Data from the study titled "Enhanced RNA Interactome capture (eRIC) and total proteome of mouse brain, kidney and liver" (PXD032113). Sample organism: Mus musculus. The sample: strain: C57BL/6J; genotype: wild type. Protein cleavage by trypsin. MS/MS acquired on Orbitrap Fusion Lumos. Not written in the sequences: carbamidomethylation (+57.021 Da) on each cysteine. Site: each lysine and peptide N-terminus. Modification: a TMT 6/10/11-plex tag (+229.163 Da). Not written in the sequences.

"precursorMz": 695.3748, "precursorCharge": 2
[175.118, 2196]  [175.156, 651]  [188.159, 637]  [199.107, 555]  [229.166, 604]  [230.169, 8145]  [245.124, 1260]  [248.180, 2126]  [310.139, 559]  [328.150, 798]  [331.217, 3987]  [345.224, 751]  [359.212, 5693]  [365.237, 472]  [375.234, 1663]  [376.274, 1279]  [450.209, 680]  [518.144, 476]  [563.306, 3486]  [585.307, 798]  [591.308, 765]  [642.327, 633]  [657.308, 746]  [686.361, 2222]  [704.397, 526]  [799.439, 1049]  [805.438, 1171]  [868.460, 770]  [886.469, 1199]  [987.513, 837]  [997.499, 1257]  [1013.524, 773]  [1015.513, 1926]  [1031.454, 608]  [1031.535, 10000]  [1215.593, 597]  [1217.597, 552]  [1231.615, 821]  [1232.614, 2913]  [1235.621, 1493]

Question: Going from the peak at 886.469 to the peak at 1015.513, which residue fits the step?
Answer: A difference of 129.044 is observed; it matches glutamate (E), residue mass 129.043.

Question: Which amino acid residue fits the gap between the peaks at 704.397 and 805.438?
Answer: The gap comes to 101.041. The residue that fits is threonine (T), residue mass 101.048.

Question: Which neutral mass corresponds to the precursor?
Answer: Take the m/z, subtract 1.00728, multiply what remains by 2, and you get 1388.735 Da.

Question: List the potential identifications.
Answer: EPETLSEISR
How sure: 0.99

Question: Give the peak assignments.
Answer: 175.118 = y1, 375.234 = y3, 591.308 = y5, 704.397 = y6, 805.438 = y7, 1031.535 = y9, 359.212 = b1, 585.307 = b3, 799.439 = b5, 886.469 = b6, 1015.513 = b7, 245.124 = y2-NH3, 1013.524 = y9-H2O, 868.460 = b6-H2O, 997.499 = b7-H2O, 331.217 = a1, 987.513 = a7, 310.139 = int PET-H2O, 328.150 = int PET, 657.308 = int PETLSE, 230.169 = cleaved tag

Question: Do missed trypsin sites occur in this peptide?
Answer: It has none.